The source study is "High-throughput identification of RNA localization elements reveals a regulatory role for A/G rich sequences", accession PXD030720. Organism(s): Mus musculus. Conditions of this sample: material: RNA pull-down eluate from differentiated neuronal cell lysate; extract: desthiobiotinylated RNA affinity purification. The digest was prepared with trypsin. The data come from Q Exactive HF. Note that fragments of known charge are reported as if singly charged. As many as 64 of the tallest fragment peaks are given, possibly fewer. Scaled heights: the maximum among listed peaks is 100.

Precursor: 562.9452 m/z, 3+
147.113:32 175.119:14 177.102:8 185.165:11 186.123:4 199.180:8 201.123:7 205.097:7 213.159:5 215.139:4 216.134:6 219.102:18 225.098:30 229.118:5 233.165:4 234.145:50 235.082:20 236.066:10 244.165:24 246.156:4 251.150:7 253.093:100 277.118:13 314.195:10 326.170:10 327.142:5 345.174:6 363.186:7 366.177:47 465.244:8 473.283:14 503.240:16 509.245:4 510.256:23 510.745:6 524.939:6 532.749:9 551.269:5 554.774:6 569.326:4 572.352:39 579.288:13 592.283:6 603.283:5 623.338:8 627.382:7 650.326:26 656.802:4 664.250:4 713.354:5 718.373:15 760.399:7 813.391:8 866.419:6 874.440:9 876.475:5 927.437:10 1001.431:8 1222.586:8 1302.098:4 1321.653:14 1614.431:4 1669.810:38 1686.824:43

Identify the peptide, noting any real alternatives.
1. DHLVNAYNHLFESK 0.99

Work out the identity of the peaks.
- 147.11: y1 +K
- 234.15: y2 +S
- 363.19: y3 +E
- 510.26: y4 +F
- 623.34: y5 +L
- 760.40: y6 +H
- 874.44: y7 +N
- 554.77: y9++ +AY
- 1222.59: y10 +N
- 1321.65: y11 +V
- 253.09: b2 +DH
- 366.18: b3 +L
- 465.24: b4 +V
- 579.29: b5 +N
- 650.33: b6 +A
- 813.39: b7 +Y
- 927.44: b8 +N
- 532.75: b9++ +H
- 216.13: y2-H2O
- 345.17: y3-H2O
- 510.75: y8-NH3++
- 603.28: y10-NH3++
- 235.08: b2-H2O
- 225.10: a2
- 1686.82: p
- 185.17: internal-LV-CO
- 213.16: internal-LV
- 251.15: internal-HL
- 277.12: internal-FE

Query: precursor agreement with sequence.
Calc. m/z 562.9460, error -1.4 ppm.

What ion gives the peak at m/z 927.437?
The peak at m/z 927.437 is b8: the first 8 residues (DHLVNAYN), charge 1+.